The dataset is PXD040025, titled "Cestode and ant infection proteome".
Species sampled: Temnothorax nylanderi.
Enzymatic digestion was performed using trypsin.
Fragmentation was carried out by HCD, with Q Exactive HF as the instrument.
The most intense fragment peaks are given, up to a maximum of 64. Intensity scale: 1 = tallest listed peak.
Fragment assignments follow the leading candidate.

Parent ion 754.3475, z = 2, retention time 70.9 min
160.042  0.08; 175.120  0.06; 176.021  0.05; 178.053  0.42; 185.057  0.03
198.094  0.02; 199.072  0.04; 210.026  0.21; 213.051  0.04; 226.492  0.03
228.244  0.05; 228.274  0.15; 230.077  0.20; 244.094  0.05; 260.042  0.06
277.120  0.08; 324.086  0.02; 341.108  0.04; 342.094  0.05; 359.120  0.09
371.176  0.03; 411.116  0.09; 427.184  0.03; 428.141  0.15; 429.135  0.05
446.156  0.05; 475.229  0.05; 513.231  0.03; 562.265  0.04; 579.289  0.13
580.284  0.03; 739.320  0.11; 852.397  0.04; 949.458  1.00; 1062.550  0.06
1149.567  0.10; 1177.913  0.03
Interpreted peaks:
175.120: y1 +R
579.289: y5
739.320: y6 +C[+57.0215]
852.397: y7 +L
949.458: y8 +P
475.229: y8++
1062.550: y9 +L
1149.567: y10 +S
230.077: b2 +DN
359.120: b3 +E
446.156: b4 +S
562.265: y5-NH3
213.051: b2-NH3
341.108: b3-H2O
342.094: b3-NH3
428.141: b4-H2O
244.094: int(NE)
371.176: int(PLC[+57.0215])
First choice: DNESLPLC[+57.0215]PSGYR
Assignment confidence: 99%
Mods: carbamidomethylation on C8
Calculated mass: 1506.6773 Da
Error: +2.1 ppm